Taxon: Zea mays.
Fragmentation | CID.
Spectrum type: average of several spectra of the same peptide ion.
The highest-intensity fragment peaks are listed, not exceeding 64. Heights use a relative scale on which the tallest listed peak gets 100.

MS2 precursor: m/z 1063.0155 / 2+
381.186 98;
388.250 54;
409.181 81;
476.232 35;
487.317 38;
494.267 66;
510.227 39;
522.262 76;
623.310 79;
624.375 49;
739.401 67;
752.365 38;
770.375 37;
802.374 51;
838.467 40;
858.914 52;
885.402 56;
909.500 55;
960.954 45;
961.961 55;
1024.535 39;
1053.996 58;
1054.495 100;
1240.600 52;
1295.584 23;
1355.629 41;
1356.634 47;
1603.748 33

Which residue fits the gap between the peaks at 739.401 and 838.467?
The spacing comes out at 99.066. That corresponds to valine (V), residue mass 99.068.

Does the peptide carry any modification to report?
None to report.

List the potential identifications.
GFGFITFDSEDAVDHVLQK (firm)

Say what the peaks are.
mz,ion
388.250,y3
487.317,y4
624.375,y5
739.401,y6
838.467,y7
909.500,y8
1024.535,y9
1240.600,y11
1355.629,y12
1603.748,y14
802.374,y14 2+
858.914,y15 2+
960.954,y17 2+
409.181,b4
522.262,b5
623.310,b6
770.375,b7
885.402,b8
752.365,b7-H2O
381.186,a4
494.267,a5
1053.996,prec-H2O 2+
1054.495,prec-NH3 2+
1356.634,y12 13C